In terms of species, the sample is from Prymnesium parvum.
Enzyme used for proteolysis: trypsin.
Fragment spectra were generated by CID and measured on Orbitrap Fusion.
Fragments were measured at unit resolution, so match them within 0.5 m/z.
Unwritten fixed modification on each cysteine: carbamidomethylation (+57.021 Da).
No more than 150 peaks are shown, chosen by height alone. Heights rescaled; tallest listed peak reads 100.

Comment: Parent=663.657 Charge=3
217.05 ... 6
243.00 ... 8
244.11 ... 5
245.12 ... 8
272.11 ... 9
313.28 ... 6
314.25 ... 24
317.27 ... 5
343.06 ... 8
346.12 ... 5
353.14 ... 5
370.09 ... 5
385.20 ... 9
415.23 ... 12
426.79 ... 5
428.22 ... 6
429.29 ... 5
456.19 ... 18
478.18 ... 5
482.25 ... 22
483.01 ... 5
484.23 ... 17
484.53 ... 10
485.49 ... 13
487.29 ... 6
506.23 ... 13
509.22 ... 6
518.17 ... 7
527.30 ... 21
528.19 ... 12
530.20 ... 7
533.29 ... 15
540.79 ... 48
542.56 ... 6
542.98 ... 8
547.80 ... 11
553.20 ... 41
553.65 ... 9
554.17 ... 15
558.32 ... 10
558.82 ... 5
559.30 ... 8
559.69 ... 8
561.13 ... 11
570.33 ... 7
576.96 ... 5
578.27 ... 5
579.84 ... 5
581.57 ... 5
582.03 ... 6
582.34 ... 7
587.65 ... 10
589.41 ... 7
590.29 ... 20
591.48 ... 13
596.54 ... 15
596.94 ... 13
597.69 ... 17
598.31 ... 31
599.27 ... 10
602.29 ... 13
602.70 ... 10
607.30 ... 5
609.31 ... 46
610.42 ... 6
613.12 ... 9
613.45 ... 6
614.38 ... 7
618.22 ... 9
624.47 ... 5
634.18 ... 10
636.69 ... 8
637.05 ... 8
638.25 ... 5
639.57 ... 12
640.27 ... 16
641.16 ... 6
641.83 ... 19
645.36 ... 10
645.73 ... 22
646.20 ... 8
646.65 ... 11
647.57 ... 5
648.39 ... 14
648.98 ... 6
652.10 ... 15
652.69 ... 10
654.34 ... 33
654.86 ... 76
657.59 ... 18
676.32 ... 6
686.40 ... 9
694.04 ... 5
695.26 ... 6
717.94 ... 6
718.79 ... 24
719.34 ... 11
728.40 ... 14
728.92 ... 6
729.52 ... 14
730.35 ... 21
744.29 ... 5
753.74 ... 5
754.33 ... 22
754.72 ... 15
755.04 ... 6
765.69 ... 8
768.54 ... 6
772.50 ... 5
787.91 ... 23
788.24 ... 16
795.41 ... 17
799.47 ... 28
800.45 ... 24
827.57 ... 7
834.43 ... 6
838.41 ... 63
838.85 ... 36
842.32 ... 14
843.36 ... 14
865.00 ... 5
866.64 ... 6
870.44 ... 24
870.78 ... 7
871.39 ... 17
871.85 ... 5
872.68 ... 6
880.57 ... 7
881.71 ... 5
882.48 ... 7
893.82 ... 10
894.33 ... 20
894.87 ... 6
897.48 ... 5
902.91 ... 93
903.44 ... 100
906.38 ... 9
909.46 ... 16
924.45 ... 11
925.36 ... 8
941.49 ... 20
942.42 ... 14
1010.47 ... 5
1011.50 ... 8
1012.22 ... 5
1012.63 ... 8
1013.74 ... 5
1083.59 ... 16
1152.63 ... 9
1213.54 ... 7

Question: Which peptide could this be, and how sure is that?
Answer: ALETDELHREEIASYGR, 99%

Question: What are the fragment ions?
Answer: b(3)+ (314.25), b(4)+ (415.23), y(4)+ (482.25), b(5)+ (530.20), b(9)++ (533.29), y(9)++ (540.79), y(5)+ (553.20), y(10)++ (609.31), y(6)-H2O+ (648.39), b(12)++ (718.79), y(12)++ (730.35), b(13)++ (754.72), b(7)+ (772.50), y(13)++ (787.91), y(7)+ (795.41), y(14)++ (838.41), y(15)++ (902.91), b(8)+ (909.46), y(8)+ (924.45), y(8)+ isotope (925.36)

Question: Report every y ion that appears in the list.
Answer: y4, y5, y7, y8, y9, y10, y12, y13, y14 and y15.

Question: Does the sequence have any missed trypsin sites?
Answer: It contains 1, located after R9.

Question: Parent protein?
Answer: PDZ domain-containing protein (AB1Y20_005704, A0AB34J0D3), residues 394 to 410.